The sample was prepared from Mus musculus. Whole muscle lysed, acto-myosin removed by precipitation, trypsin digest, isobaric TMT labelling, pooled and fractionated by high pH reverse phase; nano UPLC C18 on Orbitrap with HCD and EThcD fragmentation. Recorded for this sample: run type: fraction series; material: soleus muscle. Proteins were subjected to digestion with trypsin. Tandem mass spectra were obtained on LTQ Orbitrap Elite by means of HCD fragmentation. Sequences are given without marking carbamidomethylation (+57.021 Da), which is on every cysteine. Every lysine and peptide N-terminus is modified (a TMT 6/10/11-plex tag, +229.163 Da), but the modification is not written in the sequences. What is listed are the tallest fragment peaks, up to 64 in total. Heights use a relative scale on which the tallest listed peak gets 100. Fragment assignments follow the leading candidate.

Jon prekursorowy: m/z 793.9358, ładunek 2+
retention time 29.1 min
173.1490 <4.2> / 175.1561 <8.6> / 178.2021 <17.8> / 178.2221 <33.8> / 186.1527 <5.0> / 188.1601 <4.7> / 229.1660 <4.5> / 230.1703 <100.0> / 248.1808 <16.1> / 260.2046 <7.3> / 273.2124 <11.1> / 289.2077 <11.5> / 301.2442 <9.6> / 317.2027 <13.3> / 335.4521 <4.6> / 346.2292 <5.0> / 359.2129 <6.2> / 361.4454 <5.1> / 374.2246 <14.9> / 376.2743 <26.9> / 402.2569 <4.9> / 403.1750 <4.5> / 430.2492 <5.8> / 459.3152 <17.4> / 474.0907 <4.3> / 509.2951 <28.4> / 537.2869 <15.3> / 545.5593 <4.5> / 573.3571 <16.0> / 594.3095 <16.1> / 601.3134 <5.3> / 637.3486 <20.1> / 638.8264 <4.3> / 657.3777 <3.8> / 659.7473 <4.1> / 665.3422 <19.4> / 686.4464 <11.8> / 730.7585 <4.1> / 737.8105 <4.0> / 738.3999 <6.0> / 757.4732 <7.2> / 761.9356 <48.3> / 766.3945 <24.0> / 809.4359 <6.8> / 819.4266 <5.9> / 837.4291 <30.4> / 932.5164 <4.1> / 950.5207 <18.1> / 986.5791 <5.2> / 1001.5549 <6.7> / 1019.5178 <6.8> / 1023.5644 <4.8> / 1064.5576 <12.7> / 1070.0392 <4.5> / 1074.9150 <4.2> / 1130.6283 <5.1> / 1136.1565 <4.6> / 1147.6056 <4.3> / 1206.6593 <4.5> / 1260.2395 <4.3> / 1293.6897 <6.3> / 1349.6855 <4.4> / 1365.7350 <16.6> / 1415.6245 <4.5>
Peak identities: intact tag (230.1703), a1 (289.2077), b1 (317.2027), a2 (346.2292), b2 (374.2246), y1 (376.2743), y2-64 (459.3152), a3 (509.2951), b3 (537.2869), y3-64 (573.3571), b4 (594.3095), y3 (637.3486), b5 (665.3422), a6 (738.3999), y5-64 (757.4732), precursor-64^2 (761.9356), b6 (766.3945), a7 (809.4359), b7-18 (819.4266), b7 (837.4291), b8 (950.5207), y8-64 (986.5791), b9 (1064.5576)
Plausible peptides: {"SGYGATALNM[Oxidation]K": "99%"}
Formula: C63[13C]8H117N15[15N]2O21S; Calculated monoisotopic mass: 1585.8540 Da; Precursor mass error: +1.9 ppm; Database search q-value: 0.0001; Organism: Mus musculus; Neutral mass: 1585.857 Da